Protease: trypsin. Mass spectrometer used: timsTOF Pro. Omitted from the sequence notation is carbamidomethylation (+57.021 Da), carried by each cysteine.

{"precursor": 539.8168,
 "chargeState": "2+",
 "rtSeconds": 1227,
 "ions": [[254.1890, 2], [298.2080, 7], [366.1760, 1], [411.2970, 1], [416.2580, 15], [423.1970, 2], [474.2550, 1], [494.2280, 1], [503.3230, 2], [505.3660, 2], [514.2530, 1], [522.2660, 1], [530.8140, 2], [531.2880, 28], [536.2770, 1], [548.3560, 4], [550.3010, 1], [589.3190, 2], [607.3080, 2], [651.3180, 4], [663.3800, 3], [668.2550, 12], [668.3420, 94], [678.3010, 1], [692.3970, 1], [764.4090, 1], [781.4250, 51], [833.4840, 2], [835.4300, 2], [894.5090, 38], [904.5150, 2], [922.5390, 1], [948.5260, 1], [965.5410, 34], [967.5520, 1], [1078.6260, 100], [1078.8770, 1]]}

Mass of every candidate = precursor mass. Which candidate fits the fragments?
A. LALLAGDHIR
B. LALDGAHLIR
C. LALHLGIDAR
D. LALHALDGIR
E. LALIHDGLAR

E
A count of matched b and y ions gives 7 for A, 5 for B, 8 for C, 5 for D and 12 for E.

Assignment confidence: 99%
Marked peaks:
416.2580 y4
531.2880 y5
668.3420 y6
781.4250 y7
894.5090 y8
965.5410 y9
298.2080 b3
411.2970 b4
548.3560 b5
663.3800 b6
833.4840 b8
904.5150 b9
514.2530 y5-NH3
651.3180 y6-NH3
764.4090 y7-NH3
948.5260 y9-NH3
530.8140 precursor-H2O²⁺
1078.6260 precursor
366.1760 internal IHD
423.1970 internal IHDG